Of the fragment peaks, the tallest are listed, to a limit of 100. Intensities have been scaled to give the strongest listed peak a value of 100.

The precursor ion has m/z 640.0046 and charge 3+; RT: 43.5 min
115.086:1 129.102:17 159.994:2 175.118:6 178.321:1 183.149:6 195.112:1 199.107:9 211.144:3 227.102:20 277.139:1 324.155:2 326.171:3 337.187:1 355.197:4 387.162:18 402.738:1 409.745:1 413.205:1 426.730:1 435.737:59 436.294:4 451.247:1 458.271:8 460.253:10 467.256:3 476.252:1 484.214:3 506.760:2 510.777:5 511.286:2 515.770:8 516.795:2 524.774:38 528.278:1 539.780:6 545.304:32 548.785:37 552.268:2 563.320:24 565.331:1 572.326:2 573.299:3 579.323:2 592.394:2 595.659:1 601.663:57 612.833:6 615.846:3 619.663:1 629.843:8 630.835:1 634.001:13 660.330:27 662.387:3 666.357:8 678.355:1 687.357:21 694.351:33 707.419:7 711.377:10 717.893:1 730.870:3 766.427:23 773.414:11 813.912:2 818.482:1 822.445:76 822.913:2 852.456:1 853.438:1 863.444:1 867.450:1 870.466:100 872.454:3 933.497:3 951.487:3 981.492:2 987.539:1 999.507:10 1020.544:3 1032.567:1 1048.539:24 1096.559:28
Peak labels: 175.118 is y1 +R, 458.271 is y4 +PSV, 545.304 is y5 +S, 660.330 is y6 +D, 773.414 is y7 +L, 870.466 is y8 +P, 435.737 is y8 2+, 999.507 is y9 +E, 1096.559 is y10 +P, 548.785 is y10 2+, 612.833 is y11 2+ +K, 717.893 is y13 2+ +PL, 766.427 is y14 2+ +P, 511.286 is y14 3+, 563.320 is y15 3+ +R, 601.663 is y16 3+ +D, 387.162 is b3 +DDR, 484.214 is b4 +P, 694.351 is b6 +PL, 822.445 is b7 +K, 460.253 is b8 2+ +P, 1048.539 is b9 +E, 524.774 is b9 2+, 573.299 is b10 2+ +P, 629.843 is b11 2+ +L, 687.357 is b12 2+ +D, 730.870 is b13 2+ +S, 822.913 is b15 2+ +PS, 872.454 is b16 2+ +V, 528.278 is y5-NH3, 852.456 is y8-H2O, 853.438 is y8-NH3, 426.730 is y8-H2O 2+, 981.492 is y9-H2O, 539.780 is y10-H2O 2+, 451.247 is b8-H2O 2+, 515.770 is b9-H2O 2+, 678.355 is b12-H2O 2+, 813.912 is b15-H2O 2+, 863.444 is b16-H2O 2+, 666.357 is a6, 1020.544 is a9, 634.001 is precursor-H2O 3+, 183.149 is PL-CO internal, 195.112 is PP internal, 199.107 is PE-CO internal, 211.144 is PL internal, 227.102 is PE internal, 324.155 is PEP internal, 326.171 is PLD internal, 337.187 is KPE-H2O internal, 355.197 is KPE internal, 413.205 is PLDS internal, 436.294 is PPLK internal, 552.268 is PEPLD internal, 565.331 is PLKPE internal, 662.387 is PPLKPE internal
Likeliest peptide: DDRPPLKPEPLDSPSVR - 95%
Calculated mass: 1916.9956 Da
Share of listed intensity explained: 91%
Observed mass: 1916.992 Da
Order taken from the database: P5-L6, P14-S15

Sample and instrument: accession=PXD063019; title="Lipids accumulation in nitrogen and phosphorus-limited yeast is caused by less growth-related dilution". Species in the dataset: Yarrowia lipolytica and Rhodotorula toruloides. Recorded for this sample: strain: IFO0880; material: cells; method: label-free data-dependent acquisition, Orbitrap Fusion Lumos. The protease here was trypsin. Fragmentation type: HCD.